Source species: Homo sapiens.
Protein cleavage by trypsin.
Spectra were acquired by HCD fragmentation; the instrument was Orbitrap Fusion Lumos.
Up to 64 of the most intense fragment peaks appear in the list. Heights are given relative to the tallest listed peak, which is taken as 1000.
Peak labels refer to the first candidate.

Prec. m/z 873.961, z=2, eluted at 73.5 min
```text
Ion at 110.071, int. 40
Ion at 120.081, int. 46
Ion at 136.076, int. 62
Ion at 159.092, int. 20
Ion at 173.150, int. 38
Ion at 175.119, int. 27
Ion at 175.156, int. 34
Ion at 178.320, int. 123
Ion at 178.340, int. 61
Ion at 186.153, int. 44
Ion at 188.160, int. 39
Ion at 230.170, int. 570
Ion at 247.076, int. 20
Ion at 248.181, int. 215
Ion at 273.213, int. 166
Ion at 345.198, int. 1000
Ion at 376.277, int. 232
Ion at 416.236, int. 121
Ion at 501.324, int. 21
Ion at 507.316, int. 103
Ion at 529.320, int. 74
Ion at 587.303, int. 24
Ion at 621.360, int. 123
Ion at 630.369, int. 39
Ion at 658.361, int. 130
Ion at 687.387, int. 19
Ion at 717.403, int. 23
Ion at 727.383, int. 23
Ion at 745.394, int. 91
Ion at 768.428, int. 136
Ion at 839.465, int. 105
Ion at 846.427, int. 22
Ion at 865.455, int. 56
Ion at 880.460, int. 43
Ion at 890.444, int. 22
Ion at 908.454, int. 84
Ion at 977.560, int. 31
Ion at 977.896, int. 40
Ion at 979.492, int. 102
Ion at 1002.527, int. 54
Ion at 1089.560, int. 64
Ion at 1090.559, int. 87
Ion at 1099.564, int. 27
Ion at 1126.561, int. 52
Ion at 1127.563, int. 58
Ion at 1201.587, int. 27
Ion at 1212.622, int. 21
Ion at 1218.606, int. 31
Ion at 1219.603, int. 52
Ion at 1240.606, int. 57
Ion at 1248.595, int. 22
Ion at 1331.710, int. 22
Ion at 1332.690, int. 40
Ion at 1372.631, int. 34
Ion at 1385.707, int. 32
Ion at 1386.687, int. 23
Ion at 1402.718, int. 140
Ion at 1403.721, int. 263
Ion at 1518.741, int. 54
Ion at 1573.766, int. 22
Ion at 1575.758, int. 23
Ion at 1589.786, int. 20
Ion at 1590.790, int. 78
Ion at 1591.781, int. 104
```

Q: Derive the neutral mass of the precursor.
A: 1745.907 Da, found by subtracting 1.00728 from the m/z and multiplying the difference by 2.

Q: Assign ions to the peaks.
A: 120.081 imm F, 136.076 imm Y, 230.170 tag ion, 345.198 b1, 376.277 y1, 416.236 b2, 501.324 a3, 507.316 y2, 529.320 b3, 621.360 y3, 630.369 a4, 658.361 b4, 717.403 a5, 727.383 b5-H2O, 745.394 b5, 768.428 y4, 839.465 y5, 865.455 prec-NH3 2+, 880.460 a6, 890.444 b6-H2O, 908.454 b6, 979.492 b7, 1002.527 y6, 1089.560 y7, 1090.559 y7 M+1, 1126.561 b8, 1127.563 b8 M+1, 1201.587 y8-NH3, 1218.606 y8, 1240.606 b9, 1385.707 y10-NH3, 1402.718 y10

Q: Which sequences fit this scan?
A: [TMT6plex]-N[Deamidated]ALESYAFNMK[TMT6plex] (0.99)

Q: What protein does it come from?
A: Heat shock 70 kDa protein 1-like (HSPA1L, P34931), residues 542 to 552; number of other genes with the same peptide: 1.

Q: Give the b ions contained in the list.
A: b1, b2, b3, b4, b5, b6, b7, b8 and b9.

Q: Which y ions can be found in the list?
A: y1, y2, y3, y4, y5, y6, y7, y8 and y10.